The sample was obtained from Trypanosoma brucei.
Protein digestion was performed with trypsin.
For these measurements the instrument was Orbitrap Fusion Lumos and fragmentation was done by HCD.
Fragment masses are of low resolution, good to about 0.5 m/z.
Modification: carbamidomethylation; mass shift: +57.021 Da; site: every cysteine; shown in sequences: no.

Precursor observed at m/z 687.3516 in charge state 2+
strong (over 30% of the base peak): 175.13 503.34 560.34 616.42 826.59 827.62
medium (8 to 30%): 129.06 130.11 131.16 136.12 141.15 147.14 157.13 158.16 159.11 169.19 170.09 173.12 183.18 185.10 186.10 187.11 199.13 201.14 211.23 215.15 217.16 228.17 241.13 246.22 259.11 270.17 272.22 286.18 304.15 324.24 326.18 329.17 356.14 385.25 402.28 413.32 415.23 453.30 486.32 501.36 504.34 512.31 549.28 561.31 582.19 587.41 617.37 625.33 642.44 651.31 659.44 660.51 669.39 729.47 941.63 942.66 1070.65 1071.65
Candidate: SSEEDPIITLNR (99%)
Mods: none | Chemical formula: C57H96N16O23 | Monoisotopic mass: 1372.6834 Da | Mass error: +3.8 ppm | Intensity explained: 43% | Bonds covered: 7 of 11 | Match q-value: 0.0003 | Neutral mass: 1372.689 Da | Order not fixed by the main ion series: S1-E3, L10-R12
Assigned peaks: 147.14 is a2, 157.13 is b2-H2O or y1-H2O, 175.13 is y1 or b2, 272.22 is y2-NH3, 286.18 is b3-H2O, 304.15 is b3, 385.25 is y3-NH3, 402.28 is y3, 415.23 is b4-H2O, 486.32 is y4-NH3, 503.34 is y4, 504.34 is y4 isotope, 616.42 is y5, 617.37 is y5 isotope, 729.47 is y6, 826.59 is y7, 827.62 is y7 isotope, 941.63 is y8, 942.66 is y8 isotope, 1070.65 is y9, 1071.65 is y9 isotope